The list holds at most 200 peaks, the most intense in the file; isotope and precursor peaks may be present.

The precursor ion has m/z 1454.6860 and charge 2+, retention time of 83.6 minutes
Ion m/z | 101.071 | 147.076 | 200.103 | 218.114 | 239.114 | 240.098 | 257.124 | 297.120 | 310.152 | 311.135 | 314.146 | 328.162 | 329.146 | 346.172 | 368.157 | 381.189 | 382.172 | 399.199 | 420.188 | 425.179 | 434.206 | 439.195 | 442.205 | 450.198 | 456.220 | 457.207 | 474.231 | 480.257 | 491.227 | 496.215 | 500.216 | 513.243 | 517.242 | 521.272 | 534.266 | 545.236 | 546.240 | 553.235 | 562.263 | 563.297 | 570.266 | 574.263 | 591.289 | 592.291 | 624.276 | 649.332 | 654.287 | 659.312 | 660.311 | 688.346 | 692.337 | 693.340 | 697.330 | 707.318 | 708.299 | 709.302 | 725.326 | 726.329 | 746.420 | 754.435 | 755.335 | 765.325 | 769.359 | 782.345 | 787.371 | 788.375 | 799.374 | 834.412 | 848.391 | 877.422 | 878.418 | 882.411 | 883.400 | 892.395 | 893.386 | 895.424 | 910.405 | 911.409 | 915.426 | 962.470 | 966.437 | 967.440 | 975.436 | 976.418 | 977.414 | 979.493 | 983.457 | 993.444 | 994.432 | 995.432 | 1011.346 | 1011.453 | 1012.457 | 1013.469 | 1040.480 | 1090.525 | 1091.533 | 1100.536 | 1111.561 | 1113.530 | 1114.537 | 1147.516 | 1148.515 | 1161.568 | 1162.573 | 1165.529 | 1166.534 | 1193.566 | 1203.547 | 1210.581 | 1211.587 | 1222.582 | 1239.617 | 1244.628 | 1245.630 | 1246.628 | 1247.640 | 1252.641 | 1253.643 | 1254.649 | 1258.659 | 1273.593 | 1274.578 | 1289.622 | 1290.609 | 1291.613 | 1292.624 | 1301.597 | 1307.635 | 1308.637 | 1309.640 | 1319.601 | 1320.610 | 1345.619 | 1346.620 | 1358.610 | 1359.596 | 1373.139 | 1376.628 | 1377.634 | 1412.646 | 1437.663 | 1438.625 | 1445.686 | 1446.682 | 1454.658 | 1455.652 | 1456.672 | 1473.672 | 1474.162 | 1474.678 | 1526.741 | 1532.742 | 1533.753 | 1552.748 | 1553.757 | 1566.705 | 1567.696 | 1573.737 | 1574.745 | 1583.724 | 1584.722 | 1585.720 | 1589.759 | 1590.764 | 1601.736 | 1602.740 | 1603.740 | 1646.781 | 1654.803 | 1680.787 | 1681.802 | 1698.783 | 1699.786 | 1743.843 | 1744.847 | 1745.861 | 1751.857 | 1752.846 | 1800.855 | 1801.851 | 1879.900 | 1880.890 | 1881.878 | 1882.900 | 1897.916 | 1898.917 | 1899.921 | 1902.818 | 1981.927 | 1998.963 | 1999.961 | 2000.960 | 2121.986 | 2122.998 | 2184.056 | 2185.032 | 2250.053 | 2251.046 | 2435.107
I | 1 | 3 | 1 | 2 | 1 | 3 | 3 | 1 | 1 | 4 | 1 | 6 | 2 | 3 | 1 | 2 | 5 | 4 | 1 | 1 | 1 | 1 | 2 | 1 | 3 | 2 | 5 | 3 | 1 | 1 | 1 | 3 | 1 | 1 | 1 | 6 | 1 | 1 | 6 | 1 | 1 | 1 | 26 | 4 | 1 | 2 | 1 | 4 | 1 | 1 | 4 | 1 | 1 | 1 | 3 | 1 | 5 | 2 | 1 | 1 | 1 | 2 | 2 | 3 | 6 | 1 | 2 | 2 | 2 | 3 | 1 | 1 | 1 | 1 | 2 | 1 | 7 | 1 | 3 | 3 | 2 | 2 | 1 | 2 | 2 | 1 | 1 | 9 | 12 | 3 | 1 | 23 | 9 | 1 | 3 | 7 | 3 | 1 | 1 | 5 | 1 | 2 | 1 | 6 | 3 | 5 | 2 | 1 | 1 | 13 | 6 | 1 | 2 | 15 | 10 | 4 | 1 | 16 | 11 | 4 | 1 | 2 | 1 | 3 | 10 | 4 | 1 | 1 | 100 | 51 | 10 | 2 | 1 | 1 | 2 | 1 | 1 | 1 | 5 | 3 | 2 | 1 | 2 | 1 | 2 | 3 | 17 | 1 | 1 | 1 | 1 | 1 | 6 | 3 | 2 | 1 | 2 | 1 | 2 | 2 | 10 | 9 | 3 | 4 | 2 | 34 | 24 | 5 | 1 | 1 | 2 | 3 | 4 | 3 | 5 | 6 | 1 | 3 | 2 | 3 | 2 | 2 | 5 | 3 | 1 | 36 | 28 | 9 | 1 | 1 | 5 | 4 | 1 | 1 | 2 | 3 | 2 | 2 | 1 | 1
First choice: QQAAYYGQTPGPGGPQPPPTQQGQQQAQ (confidence 0.99)
Modified residues: none; Molecular formula: C125H186N38O43; Theoretical neutral mass: 2907.3536 Da; Precursor neutral mass: 2907.357 Da; Order not shown by the fragments: P19-T20, G23-Q24
Peak identities:
ion	m/z
y12	1307.635
y12+i	1308.637
y19	1897.916
b16	1601.736
y19+i	1898.917
b16+i	1602.740
b9	1011.453
y11	1210.581
b9-NH3	994.432
y12-NH3	1290.609
b16-H2O	1583.724
y12+2i	1309.640
y19+2i	1899.921
b9-H2O	993.444
b9+i	1012.457
b16-H2O+i	1584.722
b8	910.405
b5-NH3	545.236
b3	328.162
y14	1532.742
y11+i	1211.587
y17+i	1744.847
b5	562.263
y7	787.371
b16+2i	1603.740
y17	1743.843
y10	1113.530
b4-NH3	382.172
b11	1165.529
y19-NH3	1880.890
y4	474.231
y20	1998.963
b6	725.326
b14	1376.628
a13	1291.613
b4	399.199
y6	659.312
y20+i	1999.961
b3-NH3	311.135
y15	1589.759
b17	1698.783
y3	346.172
b16-H2O+2i	1585.720
y18	1800.855
b9-NH3+i	995.432
b2	257.124
b6-NH3	708.299
y14+i	1533.753
b14+i	1377.634
y1	147.076
y22	2184.056
y4-H2O	456.220
b17+i	1699.786
y12-H2O	1289.622
b7	782.345
b17-H2O+i	1681.802
y8	915.426
y19-NH3+i	1881.878
b2-NH3	240.098
b17-H2O	1680.787
b6+i	726.329
y15+i	1590.764
y18+i	1801.851
b8-NH3	893.386
b13	1319.601
internal QQGQ	442.205
b4-H2O	381.189
internal PPPTQQ	649.332
b11-H2O	1147.516
y4-NH3	457.207
b21+i	2122.998
b7-NH3	765.325
b11+i	1166.534
a16+i	1574.745
b22	2250.053
a16	1573.737
y19-H2O	1879.900
y2	218.114
y3-NH3	329.146
b22+i	2251.046
b15	1473.672
internal YGQT	450.198
b13+i	1320.610
b8+i	911.409
y10+i	1114.537
b13-H2O	1301.597
a9	983.457
a6	697.330
internal QAAY	434.206
b21	2121.986
b8-H2O	892.395
b14-NH3	1359.596
a13+i	1292.624
b15+i	1474.678
a8	882.411
y7+i	788.375
internal QQG	314.146
y16	1646.781
b11-H2O+i	1148.515
y6+i	660.311
a5	534.266
a1	101.071
y2-H2O	200.103
y20+2i	2000.960
y11-NH3	1193.566
b3-H2O	310.152
b2-H2O	239.114
b6-NH3+i	709.302
internal PPPTQ	521.272
y20-NH3	1981.927
b6-H2O	707.318
b14-H2O	1358.610
y17+2i	1745.861
precursor-H2O²⁺	1445.686
b5-NH3+i	546.240

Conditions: Biological source: Homo sapiens. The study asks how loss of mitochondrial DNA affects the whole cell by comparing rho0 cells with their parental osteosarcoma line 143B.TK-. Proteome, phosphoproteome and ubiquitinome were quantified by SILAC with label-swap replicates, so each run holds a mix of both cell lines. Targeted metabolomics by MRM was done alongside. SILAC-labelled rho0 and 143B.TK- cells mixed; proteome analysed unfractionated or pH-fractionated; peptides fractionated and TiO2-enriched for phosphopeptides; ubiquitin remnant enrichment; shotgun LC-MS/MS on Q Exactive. Sample details: material: cells; strain: 143B.TK- and its rho0 derivative (mixed); method: SILAC labelling, Q Exactive; silac mix: rho0 cells versus parental 143B.TK- cells. Peptides were fragmented with HCD.